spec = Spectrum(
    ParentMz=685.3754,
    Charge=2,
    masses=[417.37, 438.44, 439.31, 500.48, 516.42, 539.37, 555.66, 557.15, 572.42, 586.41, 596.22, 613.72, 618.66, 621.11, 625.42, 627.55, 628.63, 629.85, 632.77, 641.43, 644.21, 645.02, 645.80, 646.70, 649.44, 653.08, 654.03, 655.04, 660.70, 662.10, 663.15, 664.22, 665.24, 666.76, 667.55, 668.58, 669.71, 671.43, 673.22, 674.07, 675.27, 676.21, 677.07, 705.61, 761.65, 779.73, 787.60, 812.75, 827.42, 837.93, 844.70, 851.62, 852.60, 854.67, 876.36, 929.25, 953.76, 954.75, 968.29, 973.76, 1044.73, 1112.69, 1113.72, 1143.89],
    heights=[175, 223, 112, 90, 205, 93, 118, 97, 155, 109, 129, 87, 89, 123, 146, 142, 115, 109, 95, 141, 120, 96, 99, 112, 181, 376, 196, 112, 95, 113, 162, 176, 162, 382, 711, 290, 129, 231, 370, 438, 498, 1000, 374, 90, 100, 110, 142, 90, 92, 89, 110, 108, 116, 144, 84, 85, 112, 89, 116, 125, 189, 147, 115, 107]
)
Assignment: ILVAEDNVVNQR (prob. 0.99)
Mods: none; Formula: C58H100N18O20; Calculated monoisotopic mass: 1368.7361 Da; Explained intensity: 20%; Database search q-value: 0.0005; Source protein: histidine kinase (SELMODRAFT_169013, D8R8E3); Location: 499-510
What each peak is: {"y3+": 417.37, "y4+": 516.42, "y7+": 844.70, "y8+": 973.76, "y9+": 1044.73, "y10+": 1143.89, "b6+": 641.43, "b8+": 854.67, "b9+": 953.76, "precursor-H2O++": 676.21}

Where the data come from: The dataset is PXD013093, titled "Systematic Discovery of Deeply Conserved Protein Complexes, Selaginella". Sample organism: Selaginella moellendorffii. Conditions of this sample: run type: fraction series; material: green tissue; extract: native protein extract, size exclusion chromatography; fraction: SEC fraction 05. Protease: trypsin. The instrument was Orbitrap Fusion Lumos. Fragment tolerance: 0.5 m/z.